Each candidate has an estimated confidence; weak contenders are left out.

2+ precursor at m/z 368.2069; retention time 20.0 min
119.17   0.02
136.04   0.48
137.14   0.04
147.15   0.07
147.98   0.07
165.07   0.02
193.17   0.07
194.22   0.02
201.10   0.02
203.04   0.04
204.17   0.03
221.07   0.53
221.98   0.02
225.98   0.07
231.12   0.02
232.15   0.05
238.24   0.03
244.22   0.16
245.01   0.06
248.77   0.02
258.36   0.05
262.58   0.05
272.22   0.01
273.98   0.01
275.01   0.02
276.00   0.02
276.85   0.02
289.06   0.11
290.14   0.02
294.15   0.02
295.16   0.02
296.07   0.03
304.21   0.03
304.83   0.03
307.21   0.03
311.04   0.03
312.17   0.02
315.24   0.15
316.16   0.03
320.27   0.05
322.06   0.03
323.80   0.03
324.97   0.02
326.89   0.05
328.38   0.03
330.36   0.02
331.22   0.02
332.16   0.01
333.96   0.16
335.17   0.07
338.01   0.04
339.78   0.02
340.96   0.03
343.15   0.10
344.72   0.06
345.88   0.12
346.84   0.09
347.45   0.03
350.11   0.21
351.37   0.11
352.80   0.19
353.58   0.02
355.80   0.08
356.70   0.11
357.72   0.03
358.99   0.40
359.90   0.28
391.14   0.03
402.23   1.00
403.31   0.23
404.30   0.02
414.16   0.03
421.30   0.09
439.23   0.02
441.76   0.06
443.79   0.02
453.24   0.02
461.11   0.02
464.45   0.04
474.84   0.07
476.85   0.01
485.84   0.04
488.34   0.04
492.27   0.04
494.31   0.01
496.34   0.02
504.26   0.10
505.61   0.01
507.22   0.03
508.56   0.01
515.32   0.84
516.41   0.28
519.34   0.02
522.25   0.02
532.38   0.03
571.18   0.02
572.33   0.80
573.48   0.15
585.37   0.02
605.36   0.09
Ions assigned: [(147.15, "y1 +K"), (244.22, "y2 +P"), (315.24, "y3 +A"), (402.23, "y4 +S"), (515.32, "y5 +I"), (572.33, "y6 +G"), (221.07, "b2 +YG"), (421.30, "b4 +IS"), (492.27, "b5 +A"), (203.04, "b2-18"), (358.99, "prec-18(2+)"), (403.31, "y4 M+1"), (516.41, "y5 M+1"), (573.48, "y6 M+1")]
Interpretation: YGISAPK
How sure: firm, 99%
Mods: none
Molecular formula: C34H54N8O10
Monoisotopic mass: 734.3963 Da
Precursor mass error: +4.0 ppm
Bonds covered: 6 of 6
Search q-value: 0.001
Measured neutral mass: 734.399 Da
Residues whose order the peaks leave open: none

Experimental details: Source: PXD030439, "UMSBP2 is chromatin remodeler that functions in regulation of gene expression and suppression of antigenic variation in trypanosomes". The sample was obtained from Trypanosoma brucei. Cell lysate passed over TbUMSBP2 affinity column; high-salt eluates separated by SDS-PAGE, bands excised and trypsin-digested; peptides analysed by LC-MS/MS on LTQ Orbitrap. Sample conditions: material: cell lysate; treatment: affinity pull-down with TbUMSBP2 bait; extract: high-salt eluate, SDS-PAGE gel band, tryptic digest. The peptides result from digestion with trypsin. Note that the data were acquired on LTQ Orbitrap with CID fragmentation. Expect fragment mass errors of up to 0.5 m/z.